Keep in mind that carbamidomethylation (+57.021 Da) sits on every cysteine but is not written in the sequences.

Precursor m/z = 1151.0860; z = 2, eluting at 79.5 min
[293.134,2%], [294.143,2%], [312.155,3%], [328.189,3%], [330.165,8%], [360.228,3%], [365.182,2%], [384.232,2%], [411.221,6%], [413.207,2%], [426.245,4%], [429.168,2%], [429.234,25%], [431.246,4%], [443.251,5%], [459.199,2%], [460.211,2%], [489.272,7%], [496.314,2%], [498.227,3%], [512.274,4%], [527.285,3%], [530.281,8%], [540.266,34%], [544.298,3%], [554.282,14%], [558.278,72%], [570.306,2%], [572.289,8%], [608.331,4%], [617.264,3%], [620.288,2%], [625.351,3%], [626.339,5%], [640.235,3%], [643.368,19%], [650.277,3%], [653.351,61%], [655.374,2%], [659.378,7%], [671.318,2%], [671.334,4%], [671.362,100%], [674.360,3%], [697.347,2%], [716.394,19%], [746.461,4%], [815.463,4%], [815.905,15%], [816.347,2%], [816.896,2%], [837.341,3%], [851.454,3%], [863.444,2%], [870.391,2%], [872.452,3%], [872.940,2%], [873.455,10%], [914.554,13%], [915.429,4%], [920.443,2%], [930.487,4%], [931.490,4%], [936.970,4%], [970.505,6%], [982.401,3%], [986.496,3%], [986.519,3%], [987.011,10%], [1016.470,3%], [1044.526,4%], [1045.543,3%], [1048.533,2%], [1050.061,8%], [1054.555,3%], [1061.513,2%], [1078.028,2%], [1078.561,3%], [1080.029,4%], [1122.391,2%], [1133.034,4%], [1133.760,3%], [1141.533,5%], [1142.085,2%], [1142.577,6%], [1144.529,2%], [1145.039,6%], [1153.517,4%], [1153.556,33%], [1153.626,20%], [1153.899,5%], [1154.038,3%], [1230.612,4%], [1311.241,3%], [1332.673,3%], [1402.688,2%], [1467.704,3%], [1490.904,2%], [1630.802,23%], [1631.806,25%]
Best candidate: ETVVE[Methyl]VPTTTWNDVGGLENVK (70%)
Measured neutral mass: 2300.157 Da
Explained peaks: {"b3-H2O": 312.16, "b3": 330.17, "y3": 360.23, "b4-H2O": 411.22, "b4": 429.23, "int. TVVE[Methyl]": 443.25, "y4": 489.27, "a5": 544.30, "b5-H2O": 554.28, "b5": 572.29, "a6": 643.37, "b6-H2O": 653.35, "y6": 659.38, "b6": 671.36, "y7": 716.39, "y8": 815.46, "y15^2+": 815.91, "b8-H2O": 851.45, "y9": 930.49, "y17^2+": 936.97, "b9": 970.51, "y18^2+": 986.50, "y10": 1044.53, "precursor-H2O^2+": 1142.09, "precursor-NH3^2+": 1142.58, "y11": 1230.61, "y15": 1630.80, "y15 iso1": 1631.81}

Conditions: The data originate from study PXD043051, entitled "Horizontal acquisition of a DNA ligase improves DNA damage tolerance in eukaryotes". Organism: Adineta vaga. Sample details: material: whole animal soluble protein extract. Cleavage enzyme: trypsin. Spectra from timsTOF Pro.